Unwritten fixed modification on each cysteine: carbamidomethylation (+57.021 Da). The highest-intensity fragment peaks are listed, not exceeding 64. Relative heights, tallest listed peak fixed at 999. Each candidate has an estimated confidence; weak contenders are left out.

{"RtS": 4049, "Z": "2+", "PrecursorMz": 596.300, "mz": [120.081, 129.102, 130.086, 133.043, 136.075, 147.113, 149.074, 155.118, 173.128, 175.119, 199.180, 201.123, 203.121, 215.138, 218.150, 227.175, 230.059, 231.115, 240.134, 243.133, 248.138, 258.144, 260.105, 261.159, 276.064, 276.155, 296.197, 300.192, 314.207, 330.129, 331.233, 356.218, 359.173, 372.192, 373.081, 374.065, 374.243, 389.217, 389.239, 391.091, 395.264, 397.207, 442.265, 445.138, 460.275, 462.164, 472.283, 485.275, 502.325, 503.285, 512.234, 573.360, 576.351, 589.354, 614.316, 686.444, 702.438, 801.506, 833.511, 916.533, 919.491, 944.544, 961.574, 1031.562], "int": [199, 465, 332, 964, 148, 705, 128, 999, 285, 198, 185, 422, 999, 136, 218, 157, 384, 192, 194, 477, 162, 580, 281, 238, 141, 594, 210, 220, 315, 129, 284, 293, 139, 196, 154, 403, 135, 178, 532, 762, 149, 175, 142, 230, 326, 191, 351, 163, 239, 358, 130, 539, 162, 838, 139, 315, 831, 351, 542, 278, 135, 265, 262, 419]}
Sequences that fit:
* CN[Deamidated]DVLSLLEK (confidence 0.99)
Intensity explained: 46% | Bond coverage: 9 of 9 | Source protein: 14-3-3 protein zeta/delta (YWHAZ, P63104) | Location: 94-103 | Organism: Homo sapiens | Residues the ladder does not order: none
Labelled peaks:
* 133.043 = a1
* 589.354 = y5
* 702.438 = y6
* 391.091 = b3
* 147.113 = y1
* 276.155 = y2
* 258.144 = y2-H2O
* 389.239 = y3
* 129.102 = y1-H2O
* 1031.562 = y9
* 374.065 = b3-NH3
* 801.506 = y7
* 130.086 = y1-NH3
* 314.207 = int(LSL)
* 356.218 = int(LLE)
* 916.533 = y8
* 502.325 = y4
* 300.192 = int(VLS)
* 296.197 = int(LSL-H2O)
* 373.081 = b3-H2O
* 276.064 = b2
* 330.129 = int(N[Deamidated]DV)

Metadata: The biological source of the sample is Homo sapiens. Recorded for this sample: clinical group: histologically normal; time: adult; material: CD4+ T cells; extract: basic reversed-phase peptide fractionation; method: basic reversed-phase fractionation, LTQ Orbitrap Elite; fraction: 04. Fragmentation | HCD.